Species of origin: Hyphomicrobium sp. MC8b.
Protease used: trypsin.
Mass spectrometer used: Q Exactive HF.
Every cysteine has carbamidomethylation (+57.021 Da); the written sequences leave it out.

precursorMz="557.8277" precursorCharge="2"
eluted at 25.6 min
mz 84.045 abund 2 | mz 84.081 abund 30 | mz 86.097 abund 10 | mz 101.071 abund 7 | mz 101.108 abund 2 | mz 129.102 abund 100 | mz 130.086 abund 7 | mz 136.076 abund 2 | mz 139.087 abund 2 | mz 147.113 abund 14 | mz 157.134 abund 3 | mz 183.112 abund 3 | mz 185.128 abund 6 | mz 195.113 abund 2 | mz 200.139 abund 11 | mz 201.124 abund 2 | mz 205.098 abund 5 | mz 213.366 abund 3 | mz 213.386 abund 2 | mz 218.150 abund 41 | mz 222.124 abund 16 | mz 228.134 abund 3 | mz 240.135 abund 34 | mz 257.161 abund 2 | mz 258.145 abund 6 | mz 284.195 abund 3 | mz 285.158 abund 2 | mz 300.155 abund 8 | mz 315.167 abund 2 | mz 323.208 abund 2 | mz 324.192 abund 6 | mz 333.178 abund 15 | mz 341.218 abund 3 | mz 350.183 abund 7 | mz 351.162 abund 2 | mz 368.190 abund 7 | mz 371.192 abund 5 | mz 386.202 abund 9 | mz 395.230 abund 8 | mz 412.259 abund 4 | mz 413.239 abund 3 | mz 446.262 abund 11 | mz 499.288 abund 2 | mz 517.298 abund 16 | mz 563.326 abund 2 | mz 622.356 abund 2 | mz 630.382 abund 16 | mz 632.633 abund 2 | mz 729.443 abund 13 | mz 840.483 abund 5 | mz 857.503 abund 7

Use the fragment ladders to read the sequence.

For the precursor at m/z 557.8277 in charge state 2+, the neutral mass is 1113.641 Da.

y series, reading in from the C-terminus, initial value water plus a proton (19.018):
y1 147.113: +128.095 = K
y2 218.150: +71.037 = A
y3 333.178: +115.028 = D
y4 446.262: +113.084 = L/I
y5 517.298: +71.036 = A
y6 630.382: +113.084 = L/I
y7 729.443: +99.061 = V
y8 857.503: +128.060 = Q
Mass difference, last y ion to MH+: 257.15 = maybe E + K, or R + T; order not shown

b series, reading in from the N-terminus, initial value a proton (1.007):
b2 258.145: +257.138 = maybe E + K, or R + T; order not shown
b3 386.202: +128.057 = Q

Together the steps give <gap 257.138>QVLALDAK, with each open stretch written as its mass. Each L may be isoleucine.

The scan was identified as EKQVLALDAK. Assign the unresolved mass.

EK accounts for the 257.138 gap (calc. 257.138).
Calculated mass 1113.639 Da; observed 1113.641 Da.

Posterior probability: 0.99
Annotated peaks:
129.102	y1-H2O
218.150	y2
240.135	b2-H2O
84.081	imm. K-NH3
630.382	y6
517.298	y5
333.178	y3
147.113	y1
729.443	y7
200.139	y2-H2O
446.262	y4
86.097	imm. L/I
386.202	b3
300.155	internal ALD
368.190	b3-H2O
130.086	y1-NH3
857.503	y8
101.071	imm. Q
185.128	internal LA
258.145	b2
840.483	y8-NH3
371.192	internal ALDA
413.239	internal LALD
228.134	internal QV
284.195	internal VLA
341.218	internal QVL
157.134	internal LA-CO
201.124	y2-NH3
84.045	imm. E-H2O
257.161	internal KQ
315.167	y3-H2O
499.288	y5-H2O
101.108	imm. K